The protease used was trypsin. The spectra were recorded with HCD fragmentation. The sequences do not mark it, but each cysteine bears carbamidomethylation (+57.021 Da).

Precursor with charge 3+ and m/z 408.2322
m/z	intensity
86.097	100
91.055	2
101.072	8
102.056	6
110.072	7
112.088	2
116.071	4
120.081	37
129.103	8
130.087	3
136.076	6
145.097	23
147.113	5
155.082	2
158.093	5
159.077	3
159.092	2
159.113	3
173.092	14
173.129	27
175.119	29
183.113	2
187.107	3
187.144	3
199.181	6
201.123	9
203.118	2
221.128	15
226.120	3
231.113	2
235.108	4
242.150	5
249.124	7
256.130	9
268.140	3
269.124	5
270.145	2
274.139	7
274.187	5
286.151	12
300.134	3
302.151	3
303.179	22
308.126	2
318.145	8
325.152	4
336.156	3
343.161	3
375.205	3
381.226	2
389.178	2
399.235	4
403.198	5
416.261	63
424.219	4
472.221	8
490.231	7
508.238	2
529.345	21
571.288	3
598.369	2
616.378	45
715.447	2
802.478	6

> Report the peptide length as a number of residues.
The peptide is 11 residues long.

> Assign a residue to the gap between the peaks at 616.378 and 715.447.
The residue mass of valine (V) is 99.068, which matches the gap of 99.069.

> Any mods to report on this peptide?
No.

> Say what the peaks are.
ion	m/z
imm(L/I)	86.097
y3	416.261
y5	616.378
imm(F)	120.081
y1	175.119
int. SI-CO	173.129
a2	145.097
y2	303.179
y4	529.345
int. TF-CO	221.128
b2	173.092
y2-NH3	286.151
int. SI	201.123
b3-H2O	256.130
int. TFS-H2O	318.145
imm(Q)	101.072
int. TF	249.124
b3	274.139
b5-H2O	490.231
y7	802.478
int. LQ	242.150
b4-H2O	403.198
y1-NH3	158.093
y3-NH3	399.235
int. FS	235.108
int. TFS	336.156
int. SV	187.107
int. SV-CO	159.113
imm(R-NH3)	112.088
y5-H2O	598.369
y6	715.447
b5	508.238
int. SI-H2O	183.113
b2-H2O	155.082
int. TF-H2O	231.113

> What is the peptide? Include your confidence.
TATFSVSILQR
Confidence in the match: confident, 99%
Lower-ranked matches: -

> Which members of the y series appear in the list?
y1, y2, y3, y4, y5, y6 and y7.

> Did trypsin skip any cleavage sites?
Count: 0.

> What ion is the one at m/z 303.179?
The ion observed at m/z 303.179 is y2. It represents the last 2 residues (QR), charge 1+.